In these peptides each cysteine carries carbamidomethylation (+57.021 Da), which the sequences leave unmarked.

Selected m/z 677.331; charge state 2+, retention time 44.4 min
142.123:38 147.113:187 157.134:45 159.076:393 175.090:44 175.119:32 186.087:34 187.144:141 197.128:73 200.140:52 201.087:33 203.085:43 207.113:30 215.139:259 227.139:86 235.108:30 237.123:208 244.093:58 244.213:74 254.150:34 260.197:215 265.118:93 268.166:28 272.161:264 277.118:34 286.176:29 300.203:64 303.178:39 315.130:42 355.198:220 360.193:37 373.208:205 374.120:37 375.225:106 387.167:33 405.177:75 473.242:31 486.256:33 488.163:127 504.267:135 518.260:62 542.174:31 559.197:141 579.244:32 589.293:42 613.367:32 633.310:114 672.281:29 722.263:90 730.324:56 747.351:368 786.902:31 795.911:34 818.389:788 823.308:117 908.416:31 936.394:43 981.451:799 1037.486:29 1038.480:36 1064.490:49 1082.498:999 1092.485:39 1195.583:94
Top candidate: SAITYANEEDIK (99%)
Calculated monoisotopic mass: 1352.6460 Da
Share of listed intensity explained: 81%
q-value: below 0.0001
Protein: Glutamate synthase beta subunit, putative (EHI_110520, C4LUA1)
Observed mass: 1352.647 Da
Fragment ions:
- y1+, 147.113
- b2+, 159.076
- internal AN, 186.087
- internal IT-CO, 187.144
- internal IT-H2O, 197.128
- internal YA-CO, 207.113
- internal IT, 215.139
- internal YA, 235.108
- internal TY-CO, 237.123
- internal NE, 244.093
- b3-H2O+, 254.150
- y2+, 260.197
- internal TY, 265.118
- internal AIT-H2O, 268.166
- b3+, 272.161
- internal AIT, 286.176
- internal ANE, 315.130
- b4-H2O+, 355.198
- b4+, 373.208
- internal EED, 374.120
- y3+, 375.225
- y4-H2O+, 486.256
- internal NEED, 488.163
- y4+, 504.267
- b5-H2O+, 518.260
- b6-H2O+, 589.293
- y5+, 633.310
- y6-NH3+, 730.324
- y6+, 747.351
- y7+, 818.389
- y8+, 981.451
- y9-H2O+, 1064.490
- y9+, 1082.498
- y10+, 1195.583

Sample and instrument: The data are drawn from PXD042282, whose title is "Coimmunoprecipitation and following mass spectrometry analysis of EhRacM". Material from Entamoeba histolytica HM-1:IMSS was analysed. Conditions of this sample: strain: HM-1:IMSS; material: trophozoites; genotype: HA-EhRacM overexpression; treatment: DSP crosslinking; medium: BIS medium; extract: anti-HA co-immunoprecipitation eluate. Proteolytic enzyme: trypsin. The instrument used was Orbitrap Fusion Lumos.